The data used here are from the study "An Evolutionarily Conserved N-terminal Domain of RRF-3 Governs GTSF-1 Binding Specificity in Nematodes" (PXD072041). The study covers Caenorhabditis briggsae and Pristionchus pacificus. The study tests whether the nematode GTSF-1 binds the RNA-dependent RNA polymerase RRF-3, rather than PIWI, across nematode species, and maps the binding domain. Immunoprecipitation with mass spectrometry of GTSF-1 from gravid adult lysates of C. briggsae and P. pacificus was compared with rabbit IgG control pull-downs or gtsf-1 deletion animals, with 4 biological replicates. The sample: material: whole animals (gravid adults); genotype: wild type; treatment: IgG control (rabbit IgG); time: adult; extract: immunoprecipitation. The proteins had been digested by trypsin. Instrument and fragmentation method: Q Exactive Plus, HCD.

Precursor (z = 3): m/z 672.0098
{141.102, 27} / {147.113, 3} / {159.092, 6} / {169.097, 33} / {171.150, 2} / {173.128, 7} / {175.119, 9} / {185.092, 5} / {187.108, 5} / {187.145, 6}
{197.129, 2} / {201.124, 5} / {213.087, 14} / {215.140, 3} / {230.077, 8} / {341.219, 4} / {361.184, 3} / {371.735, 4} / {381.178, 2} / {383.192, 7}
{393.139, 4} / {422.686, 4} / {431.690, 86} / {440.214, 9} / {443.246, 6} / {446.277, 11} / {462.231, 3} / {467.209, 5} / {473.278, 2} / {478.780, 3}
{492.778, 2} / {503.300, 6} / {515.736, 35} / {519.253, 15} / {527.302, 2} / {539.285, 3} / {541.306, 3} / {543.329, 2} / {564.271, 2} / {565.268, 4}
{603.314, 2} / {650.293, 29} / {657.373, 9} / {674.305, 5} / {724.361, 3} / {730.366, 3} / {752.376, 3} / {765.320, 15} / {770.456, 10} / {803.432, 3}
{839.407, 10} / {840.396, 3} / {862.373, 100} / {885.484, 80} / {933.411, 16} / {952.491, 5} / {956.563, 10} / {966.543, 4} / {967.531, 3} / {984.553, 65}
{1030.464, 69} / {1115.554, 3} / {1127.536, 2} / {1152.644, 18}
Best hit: KGFLGPGIDVPAPDMGTGER [99%]
PTMs: none | Precursor mass error: +4.3 ppm | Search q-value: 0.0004 | Precursor neutral mass: 2013.008 Da
Interpreted peaks:
862.373,y(8)
431.690,y(8)^2
885.484,b(9)
1030.464,y(10)
984.553,b(10)
515.736,y(10)^2
169.097,b(2)-17
650.293,y(6)
1152.644,b(12)
933.411,y(9)
765.320,y(7)
519.253,y(5)
213.087,int. PD
446.277,b(4)
770.456,b(8)
956.563,a(10)
657.373,b(7)
175.119,y(1)
383.192,int. PGID
443.246,b(9)^2
503.300,b(5)
467.209,y(9)^2
185.092,int. PD-28
966.543,b(10)-18
422.686,y(8)-18^2
565.268,y(11)^2
462.231,y(4)
967.531,b(10)-17
361.184,y(3)
541.306,b(11)^2
492.778,b(10)^2
197.129,int. VP
381.178,int. PAPD